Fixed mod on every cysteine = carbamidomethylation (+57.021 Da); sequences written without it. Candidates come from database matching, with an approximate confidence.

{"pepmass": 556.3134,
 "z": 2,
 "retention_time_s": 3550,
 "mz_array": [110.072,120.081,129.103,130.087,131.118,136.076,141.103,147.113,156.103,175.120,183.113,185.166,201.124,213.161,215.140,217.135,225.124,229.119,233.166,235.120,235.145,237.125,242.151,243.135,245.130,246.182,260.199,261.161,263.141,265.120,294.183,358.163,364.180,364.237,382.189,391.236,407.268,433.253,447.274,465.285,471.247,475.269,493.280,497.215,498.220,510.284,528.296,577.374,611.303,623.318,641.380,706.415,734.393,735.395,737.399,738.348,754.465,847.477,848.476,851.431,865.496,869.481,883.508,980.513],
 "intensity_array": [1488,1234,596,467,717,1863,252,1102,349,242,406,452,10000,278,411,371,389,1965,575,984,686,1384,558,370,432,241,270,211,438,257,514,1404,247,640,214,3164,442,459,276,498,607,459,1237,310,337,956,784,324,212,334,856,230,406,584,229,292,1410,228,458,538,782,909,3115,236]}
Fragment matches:
- 147.113: y1 +K
- 294.183: y2 +F
- 391.236: y3 +P
- 528.296: y4 +H
- 641.380: y5 +L
- 754.465: y6 +L
- 883.508: y7 +E
- 229.119: b2 +DI
- 358.163: b3 +E
- 471.247: b4 +L
- 129.103: y1-18
- 130.087: y1-17
- 510.284: y4-18
- 865.496: y7-18
- 433.253: y7-18^2
- 201.124: a2
- 215.140: internal IE-28
- 217.135: internal PF-28
- 225.124: internal IE-18
- 235.120: internal HP
- 243.135: internal IE
- 245.130: internal PF
- 364.237: internal LLH
- 382.189: internal HPF
- 493.280: internal ELLH
- 110.072: immonium H
- 120.081: immonium F
Candidate sequences:
1. DIELLHPFK 99%
Error: +4.4 ppm
Backbone bonds with an ion: 7 of 8
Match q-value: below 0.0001
Protein: Epoxide hydrolase (EPHX1, A0A6J2EJC1)
Residues: 277-285
Protein's organism: Zalophus californianus
Neutral mass: 1110.612 Da
Order not fixed by the main ion series: D1-I2

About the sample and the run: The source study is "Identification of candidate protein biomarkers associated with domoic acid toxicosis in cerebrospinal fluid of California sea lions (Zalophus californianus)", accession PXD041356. The sample is from Zalophus californianus. The sample: material: cerebrospinal fluid; setting: stranded animals in rehabilitation, collected post-mortem. The protease here was trypsin. Data were collected on Orbitrap Fusion Lumos.